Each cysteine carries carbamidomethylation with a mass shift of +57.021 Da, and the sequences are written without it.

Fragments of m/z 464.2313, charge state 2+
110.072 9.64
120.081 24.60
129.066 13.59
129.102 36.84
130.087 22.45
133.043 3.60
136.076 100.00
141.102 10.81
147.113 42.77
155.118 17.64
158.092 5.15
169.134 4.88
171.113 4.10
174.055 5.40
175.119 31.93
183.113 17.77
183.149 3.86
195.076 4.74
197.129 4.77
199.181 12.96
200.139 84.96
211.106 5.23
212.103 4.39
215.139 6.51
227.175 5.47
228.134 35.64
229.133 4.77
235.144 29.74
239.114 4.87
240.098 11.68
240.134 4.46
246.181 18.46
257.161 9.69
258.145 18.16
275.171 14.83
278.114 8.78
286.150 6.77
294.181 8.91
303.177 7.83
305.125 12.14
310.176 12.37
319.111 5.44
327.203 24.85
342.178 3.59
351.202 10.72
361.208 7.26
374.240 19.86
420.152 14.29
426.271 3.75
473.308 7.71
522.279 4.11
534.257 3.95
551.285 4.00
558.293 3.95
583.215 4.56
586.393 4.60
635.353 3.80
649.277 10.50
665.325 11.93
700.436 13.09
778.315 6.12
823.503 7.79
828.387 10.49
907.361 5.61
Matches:
- VYNW(kyn)DVK - strong
PTMs: oxidation to kynurenine on W4; Formula: C43H62N10O13; Explained intensity: 35%; Bond coverage: 6 of 6
Annotated peaks: {"147.113": "y1", "246.181": "y2", "361.208": "y3", "551.285": "y4", "665.325": "y5", "828.387": "y6", "129.102": "y1-H2O", "130.087": "y1-NH3", "534.257": "y4-NH3", "235.144": "a2", "420.152": "int. NW(kyn)D", "583.215": "int. YNW(kyn)D", "136.076": "imm. Y"}

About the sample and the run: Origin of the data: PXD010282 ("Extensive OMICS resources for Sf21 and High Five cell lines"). Species listed for the study: Spodoptera frugiperda and Trichoplusia ni. The sample: strain: Sf21; material: cells; extract: tryptic peptides, high pH reversed-phase prefractionated; method: MaxQuant Andromeda peak list, HCD FTMS. Protease used: trypsin. Multiply charged fragments may be listed at their singly charged m/z, since the data were charge-deconvoluted.